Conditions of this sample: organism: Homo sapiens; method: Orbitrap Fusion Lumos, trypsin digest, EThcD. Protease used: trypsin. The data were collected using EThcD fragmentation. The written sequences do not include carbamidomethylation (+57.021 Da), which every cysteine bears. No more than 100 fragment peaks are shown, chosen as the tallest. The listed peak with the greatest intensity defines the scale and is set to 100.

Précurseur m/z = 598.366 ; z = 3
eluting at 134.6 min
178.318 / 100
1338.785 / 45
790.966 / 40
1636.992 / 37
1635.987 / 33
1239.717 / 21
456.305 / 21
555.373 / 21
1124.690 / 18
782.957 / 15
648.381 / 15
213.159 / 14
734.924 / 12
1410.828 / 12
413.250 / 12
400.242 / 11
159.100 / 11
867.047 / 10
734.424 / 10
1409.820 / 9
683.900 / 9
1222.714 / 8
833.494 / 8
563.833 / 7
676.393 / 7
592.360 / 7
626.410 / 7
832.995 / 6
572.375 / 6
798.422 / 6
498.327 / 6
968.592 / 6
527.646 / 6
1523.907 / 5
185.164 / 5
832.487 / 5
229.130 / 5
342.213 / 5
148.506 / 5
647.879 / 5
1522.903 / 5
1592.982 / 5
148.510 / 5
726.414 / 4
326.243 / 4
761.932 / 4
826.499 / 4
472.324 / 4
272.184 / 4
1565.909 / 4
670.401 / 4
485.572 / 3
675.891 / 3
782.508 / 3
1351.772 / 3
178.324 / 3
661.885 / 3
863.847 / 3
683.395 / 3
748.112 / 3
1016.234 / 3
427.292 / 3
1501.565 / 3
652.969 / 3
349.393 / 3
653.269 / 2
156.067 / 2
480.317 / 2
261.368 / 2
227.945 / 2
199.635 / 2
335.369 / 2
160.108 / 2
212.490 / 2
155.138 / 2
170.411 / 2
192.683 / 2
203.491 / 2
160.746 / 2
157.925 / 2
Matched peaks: z1 = 159.10, a2 = 185.16, b2 = 213.16, z2 = 272.18, b3 = 326.24, y7-NH3++ = 413.25, b4 = 427.29, z4 = 456.31, y4 = 472.32, b5-H2O = 480.32, b5 = 498.33, y14+++ = 527.65, z5 = 555.37, c6 = 572.38, parent-H2O+++ = 592.36, y11++ = 648.38, z6 = 670.40, z12++ = 675.89, y12++ = 683.90, z13++ = 726.41, y13++ = 734.42, y13++ M+1 = 734.92, c8 = 782.51, z14++ = 782.96, y14++ = 790.97, z7 = 826.50, z15++ = 832.49, z15++ M+1 = 833.00, z15++ M+2 = 833.49, c9 = 968.59, c10 = 1124.69, c11 = 1239.72, c12 = 1338.79, c13 = 1409.82, c13 M+1 = 1410.83, c14 = 1522.90, c14 M+1 = 1523.91, z14+H = 1565.91, c15 = 1635.99, c15 M+1 = 1636.99
Call: LVLTAGLPWRDVALLR
Posterior probability: 99%
Alternative assignments: nothing close
PTMs: none
Formula: C84H141N23O20
Theoretical neutral mass: 1792.0723 Da
Bond coverage: 14 of 15
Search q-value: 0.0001
Neutral mass: 1792.076 Da
Residues the ladder does not order: L7-P8